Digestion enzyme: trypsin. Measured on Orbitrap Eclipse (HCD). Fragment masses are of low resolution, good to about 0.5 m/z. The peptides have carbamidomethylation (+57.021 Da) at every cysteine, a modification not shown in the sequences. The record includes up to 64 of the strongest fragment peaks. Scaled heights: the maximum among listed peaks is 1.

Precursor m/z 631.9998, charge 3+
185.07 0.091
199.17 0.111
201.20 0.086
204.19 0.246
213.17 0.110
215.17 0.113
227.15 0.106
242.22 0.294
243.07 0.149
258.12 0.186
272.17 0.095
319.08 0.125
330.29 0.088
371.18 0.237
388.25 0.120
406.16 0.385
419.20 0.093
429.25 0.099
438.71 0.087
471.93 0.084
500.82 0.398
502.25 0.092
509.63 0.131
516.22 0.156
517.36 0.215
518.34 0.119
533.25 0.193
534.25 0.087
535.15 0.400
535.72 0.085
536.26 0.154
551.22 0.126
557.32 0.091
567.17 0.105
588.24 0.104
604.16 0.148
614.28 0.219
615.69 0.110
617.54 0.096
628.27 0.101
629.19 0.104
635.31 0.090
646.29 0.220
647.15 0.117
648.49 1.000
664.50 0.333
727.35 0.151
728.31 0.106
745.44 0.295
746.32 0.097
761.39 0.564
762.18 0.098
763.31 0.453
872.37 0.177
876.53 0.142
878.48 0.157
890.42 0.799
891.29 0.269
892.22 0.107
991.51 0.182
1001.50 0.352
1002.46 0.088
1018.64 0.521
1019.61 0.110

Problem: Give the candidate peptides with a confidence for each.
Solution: QSTSFLVLQEILESDGK
ID confidence: 0.99

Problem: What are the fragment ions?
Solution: y6 648.49, y8 890.42, y7 761.39, y9 1018.64, b7 763.31, y5 535.15, y4 406.16, b6 664.50, y8 isotope 891.29, y2 204.19, b6-H2O 646.29, b5-H2O 533.25, b8 876.53, y9++ 509.63, b5 551.22, y3 319.08, b6-H2O isotope 647.15, y9 isotope 1019.61, b5-H2O isotope 534.25, b8++ 438.71